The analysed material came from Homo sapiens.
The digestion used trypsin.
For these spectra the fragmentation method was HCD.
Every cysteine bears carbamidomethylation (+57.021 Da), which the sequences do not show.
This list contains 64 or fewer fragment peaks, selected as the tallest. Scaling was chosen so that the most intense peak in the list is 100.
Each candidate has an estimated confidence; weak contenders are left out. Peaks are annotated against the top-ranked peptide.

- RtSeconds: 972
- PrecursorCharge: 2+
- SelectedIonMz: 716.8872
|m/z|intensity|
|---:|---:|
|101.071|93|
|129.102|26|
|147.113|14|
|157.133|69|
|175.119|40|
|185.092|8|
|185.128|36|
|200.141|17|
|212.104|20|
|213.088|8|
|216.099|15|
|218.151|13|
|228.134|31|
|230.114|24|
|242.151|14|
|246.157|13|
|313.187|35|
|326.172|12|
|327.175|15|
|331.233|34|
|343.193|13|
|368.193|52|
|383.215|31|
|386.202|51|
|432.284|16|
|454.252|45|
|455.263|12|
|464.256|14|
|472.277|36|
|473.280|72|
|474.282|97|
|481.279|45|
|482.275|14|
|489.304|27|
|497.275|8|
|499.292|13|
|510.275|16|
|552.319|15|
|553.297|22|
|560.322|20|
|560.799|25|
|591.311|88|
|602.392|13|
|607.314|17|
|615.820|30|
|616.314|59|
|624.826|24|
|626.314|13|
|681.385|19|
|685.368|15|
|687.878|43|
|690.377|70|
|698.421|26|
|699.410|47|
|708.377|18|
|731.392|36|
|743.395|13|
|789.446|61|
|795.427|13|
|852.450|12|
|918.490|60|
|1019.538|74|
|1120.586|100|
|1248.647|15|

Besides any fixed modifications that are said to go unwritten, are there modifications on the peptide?
No, none.

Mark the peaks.
| m/z | ion |
|---|---|
| 175.119 | y1 +R |
| 246.157 | y2 +A |
| 383.215 | y3 +H |
| 454.252 | y4 +A |
| 591.311 | y5 +H |
| 690.377 | y6 +V |
| 789.446 | y7 +V |
| 918.490 | y8 +E |
| 1019.538 | y9 +T |
| 510.275 | y9 2+ |
| 1120.586 | y10 +T |
| 560.799 | y10 2+ |
| 1248.647 | y11 +Q |
| 624.826 | y11 2+ |
| 185.128 | b2 +AL |
| 313.187 | b3 +Q |
| 743.395 | b7 |
| 615.820 | y11-H2O 2+ |
| 616.314 | y11-NH3 2+ |
| 497.275 | b5-H2O |
| 626.314 | b6-H2O |
| 157.133 | a2 |
| 708.377 | precursor-NH3 2+ |
| 212.104 | internal-QT-H2O |
| 230.114 | internal-QT |
| 242.151 | internal-LQ |
| 101.071 | Imm-Q |

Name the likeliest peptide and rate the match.
1) ALQTTEVVHAHAR, 99%

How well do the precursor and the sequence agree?
The m/z calculates to 716.8864, so the error is +1.1 ppm.

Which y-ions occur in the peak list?
y1, y2, y3, y4, y5, y6, y7, y8, y9, y10 and y11.

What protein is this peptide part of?
Tektin-like protein 1 (TEKTL1, Q8IYK2), residues 119 to 131.

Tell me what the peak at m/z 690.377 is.
The peak at m/z 690.377 belongs to y6, i.e. the last 6 residues (VHAHAR), charge 1+.